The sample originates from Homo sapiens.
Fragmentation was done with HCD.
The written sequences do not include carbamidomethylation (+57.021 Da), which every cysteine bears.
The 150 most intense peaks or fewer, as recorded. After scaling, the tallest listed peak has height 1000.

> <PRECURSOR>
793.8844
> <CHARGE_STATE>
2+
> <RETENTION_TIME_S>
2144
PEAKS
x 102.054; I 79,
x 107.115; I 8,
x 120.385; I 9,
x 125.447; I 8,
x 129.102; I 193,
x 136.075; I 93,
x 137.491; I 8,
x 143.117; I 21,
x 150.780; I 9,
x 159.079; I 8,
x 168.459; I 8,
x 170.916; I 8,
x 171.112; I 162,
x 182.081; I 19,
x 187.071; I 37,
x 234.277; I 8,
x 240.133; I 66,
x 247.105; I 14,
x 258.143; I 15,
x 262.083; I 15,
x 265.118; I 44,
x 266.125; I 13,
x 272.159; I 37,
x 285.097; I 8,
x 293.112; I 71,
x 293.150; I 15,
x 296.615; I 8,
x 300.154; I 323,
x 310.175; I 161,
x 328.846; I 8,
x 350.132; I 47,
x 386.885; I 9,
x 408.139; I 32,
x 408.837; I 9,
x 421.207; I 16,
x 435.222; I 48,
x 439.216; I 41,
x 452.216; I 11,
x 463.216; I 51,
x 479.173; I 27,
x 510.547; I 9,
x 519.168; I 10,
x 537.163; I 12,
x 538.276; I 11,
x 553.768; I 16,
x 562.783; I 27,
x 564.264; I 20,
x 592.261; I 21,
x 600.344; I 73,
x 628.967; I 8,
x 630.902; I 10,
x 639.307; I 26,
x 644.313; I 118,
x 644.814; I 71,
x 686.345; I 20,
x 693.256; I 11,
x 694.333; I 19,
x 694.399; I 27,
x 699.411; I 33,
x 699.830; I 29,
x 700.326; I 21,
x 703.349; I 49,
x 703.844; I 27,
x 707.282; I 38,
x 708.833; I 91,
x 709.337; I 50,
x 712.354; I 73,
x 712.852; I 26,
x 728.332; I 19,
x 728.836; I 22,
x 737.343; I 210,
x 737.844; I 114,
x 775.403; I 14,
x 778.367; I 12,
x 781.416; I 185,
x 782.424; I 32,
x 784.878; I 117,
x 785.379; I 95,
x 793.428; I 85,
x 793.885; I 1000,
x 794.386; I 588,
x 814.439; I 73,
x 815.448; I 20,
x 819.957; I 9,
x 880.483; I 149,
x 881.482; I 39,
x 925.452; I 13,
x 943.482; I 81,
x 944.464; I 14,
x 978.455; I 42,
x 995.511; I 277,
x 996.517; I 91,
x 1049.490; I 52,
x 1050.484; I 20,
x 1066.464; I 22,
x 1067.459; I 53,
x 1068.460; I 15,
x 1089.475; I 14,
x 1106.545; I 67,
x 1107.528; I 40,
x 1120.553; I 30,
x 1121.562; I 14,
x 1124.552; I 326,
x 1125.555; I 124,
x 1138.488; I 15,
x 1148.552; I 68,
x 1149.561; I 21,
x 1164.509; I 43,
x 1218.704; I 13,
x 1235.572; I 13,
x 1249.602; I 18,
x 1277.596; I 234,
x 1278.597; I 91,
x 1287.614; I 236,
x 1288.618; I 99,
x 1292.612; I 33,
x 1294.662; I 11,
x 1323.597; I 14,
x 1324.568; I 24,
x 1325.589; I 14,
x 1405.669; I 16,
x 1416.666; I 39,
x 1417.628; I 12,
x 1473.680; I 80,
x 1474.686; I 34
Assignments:
y1	182.081
y2	310.175
y3	439.216
y6	781.416
y7	880.483
y8	995.511
y9	1124.552
y9++	562.783
y10	1287.614
y10++	644.313
y11	1416.666
y11++	708.833
y12	1473.680
y12++	737.343
b2	171.112
b3	300.154
b4	463.216
b5	592.261
b6	707.282
b9	1049.490
b10	1148.552
b11	1277.596
b11++	639.307
b12++	703.349
y2-NH3	293.150
y3-H2O	421.207
y9-H2O	1106.545
y9-NH3	1107.528
y11-H2O++	699.830
y12-H2O++	728.332
y12-NH3++	728.836
a2	143.117
a3	272.159
a4	435.222
a5	564.264
a10	1120.553
a11	1249.602
parent-H2O++	784.878
parent++	793.885
internal GE	187.071
internal EK-H2O	240.133
internal EK	258.143
internal EY-CO	265.118
internal EY	293.112
internal GEY	350.132
internal YED	408.139
internal GEYE	479.173
imm. E	102.054
imm. Y	136.075
y10++ 13C	644.814
y11-H2O++ 13C	700.326
y11++ 13C	709.337
y12++ 13C	737.844
y6 13C	782.424
parent-H2O++ 13C	785.379
parent++ 13C	794.386
y7 13C	881.482
y8 13C	996.517
b9 13C	1050.484
a10 13C	1121.562
y9 13C	1125.555
b10 13C	1149.561
b11 13C	1278.597
y10 13C	1288.618
y12 13C	1474.686
Putative IDs:
#1 LGEYEDVSRVEKY [99%]
PTMs: none
Precursor error: -5.1 ppm
Share of listed intensity explained: 82%
Cleavages seen: 11 of 12
Taxon: Homo sapiens
Measured neutral mass: 1585.754 Da
Order not fixed by the main ion series: S8-R9